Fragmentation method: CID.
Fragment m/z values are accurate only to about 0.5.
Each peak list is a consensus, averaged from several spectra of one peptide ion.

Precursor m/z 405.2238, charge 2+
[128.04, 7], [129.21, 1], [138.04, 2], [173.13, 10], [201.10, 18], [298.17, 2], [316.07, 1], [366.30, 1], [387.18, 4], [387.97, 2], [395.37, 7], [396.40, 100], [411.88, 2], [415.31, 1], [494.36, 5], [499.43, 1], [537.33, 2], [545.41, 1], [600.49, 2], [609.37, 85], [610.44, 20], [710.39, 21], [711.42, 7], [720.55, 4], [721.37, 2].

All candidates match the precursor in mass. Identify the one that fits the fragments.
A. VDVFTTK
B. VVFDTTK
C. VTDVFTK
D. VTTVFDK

(C)

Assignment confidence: very high
Fragment matches:
396.40 → prec-H2O++
609.37 → y5+
710.39 → y6+
610.44 → y5+ iso1
201.10 → b2+
173.13 → a2+
395.37 → y3+
711.42 → y6+ iso1
494.36 → y4+
387.18 → a4+
298.17 → b3-H2O+